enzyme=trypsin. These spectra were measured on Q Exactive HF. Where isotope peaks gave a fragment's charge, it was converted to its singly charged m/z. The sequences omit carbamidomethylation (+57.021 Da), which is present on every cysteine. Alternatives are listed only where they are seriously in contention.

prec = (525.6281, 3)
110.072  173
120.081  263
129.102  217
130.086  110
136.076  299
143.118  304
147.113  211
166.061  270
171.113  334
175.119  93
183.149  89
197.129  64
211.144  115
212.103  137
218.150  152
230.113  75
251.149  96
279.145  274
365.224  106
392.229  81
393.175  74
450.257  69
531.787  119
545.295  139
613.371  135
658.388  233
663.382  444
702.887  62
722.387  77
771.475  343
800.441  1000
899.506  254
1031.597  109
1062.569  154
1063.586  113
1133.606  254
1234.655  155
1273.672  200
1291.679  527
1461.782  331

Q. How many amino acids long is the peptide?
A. Length: 15 residues.

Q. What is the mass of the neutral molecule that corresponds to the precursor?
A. Take the m/z, subtract 1.00728, multiply what remains by 3, and you get 1573.862 Da.

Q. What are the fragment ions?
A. [(147.113, "y1"), (218.150, "y2"), (663.382, "y6"), (800.441, "y7"), (899.506, "y8"), (450.257, "y8²⁺"), (1062.569, "y9"), (531.787, "y9²⁺"), (1133.606, "y10"), (1234.655, "y11"), (1291.679, "y12"), (702.887, "y13²⁺"), (1461.782, "y14"), (171.113, "b2"), (129.102, "y1-H2O"), (130.086, "y1-NH3"), (1273.672, "y12-H2O"), (722.387, "y14-H2O²⁺"), (143.118, "a2"), (212.103, "internal GTA-H2O"), (230.113, "internal GTA"), (393.175, "internal GTAY"), (110.072, "imm(H)"), (120.081, "imm(F)"), (136.076, "imm(Y)")]

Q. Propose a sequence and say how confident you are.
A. {"LGLGTAYVHGLQFAK": "near certain, 99%"}

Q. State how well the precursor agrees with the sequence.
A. We calculate m/z 525.6278, so the error is +0.5 ppm.

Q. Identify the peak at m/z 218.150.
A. The ion observed at m/z 218.150 is y2. It represents the last 2 residues (AK), charge 1+.

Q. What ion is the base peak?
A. m/z 800.441 is labelled y7, which refers to the last 7 residues (HGLQFAK), charge 1+.

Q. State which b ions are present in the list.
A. b2.